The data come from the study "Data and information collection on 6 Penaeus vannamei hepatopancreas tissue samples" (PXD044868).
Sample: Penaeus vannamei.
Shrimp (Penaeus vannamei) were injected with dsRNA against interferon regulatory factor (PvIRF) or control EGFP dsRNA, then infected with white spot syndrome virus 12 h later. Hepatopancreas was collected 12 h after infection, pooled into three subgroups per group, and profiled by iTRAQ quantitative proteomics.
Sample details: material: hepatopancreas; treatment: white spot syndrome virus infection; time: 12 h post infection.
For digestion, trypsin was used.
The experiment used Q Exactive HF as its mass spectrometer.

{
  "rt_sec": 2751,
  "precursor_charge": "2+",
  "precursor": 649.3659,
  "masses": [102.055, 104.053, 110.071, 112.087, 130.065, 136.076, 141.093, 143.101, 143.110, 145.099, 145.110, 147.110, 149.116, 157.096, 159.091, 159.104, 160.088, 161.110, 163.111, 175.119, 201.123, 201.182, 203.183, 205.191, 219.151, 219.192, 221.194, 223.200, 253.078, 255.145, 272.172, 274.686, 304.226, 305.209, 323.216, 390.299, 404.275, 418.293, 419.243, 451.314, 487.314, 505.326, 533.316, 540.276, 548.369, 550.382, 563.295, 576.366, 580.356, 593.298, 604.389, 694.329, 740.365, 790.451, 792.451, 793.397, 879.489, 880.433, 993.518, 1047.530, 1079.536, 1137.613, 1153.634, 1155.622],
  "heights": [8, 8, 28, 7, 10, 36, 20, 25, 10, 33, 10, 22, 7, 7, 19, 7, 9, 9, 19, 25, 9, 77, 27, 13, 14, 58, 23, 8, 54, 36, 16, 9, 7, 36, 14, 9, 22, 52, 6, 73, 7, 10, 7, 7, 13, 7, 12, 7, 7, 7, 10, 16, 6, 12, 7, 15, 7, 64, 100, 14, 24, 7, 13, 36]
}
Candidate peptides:
1) (itraq8)-LSVMGSFPR (very high, 99%)
Modifications: an iTRAQ 8-plex tag on the N-terminus
Theoretical neutral mass: 1296.7167 Da
Precursor mass error: +0.4 ppm
Bonds covered: 8 of 8
Organism: Penaeus vannamei
Measured neutral mass: 1296.717 Da
Order taken from the database: none
Peaks accounted for: 104.05 Imm-M, 112.09 Imm-R-NH3, 175.12 y1, 255.15 y2-NH3, 272.17 y2, 390.30 a1, 418.29 b1, 419.24 y3, 487.31 b2-H2O, 505.33 b2, 563.30 y5, 604.39 b3, 694.33 y6, 792.45 b5, 793.40 y7, 879.49 b6, 880.43 y8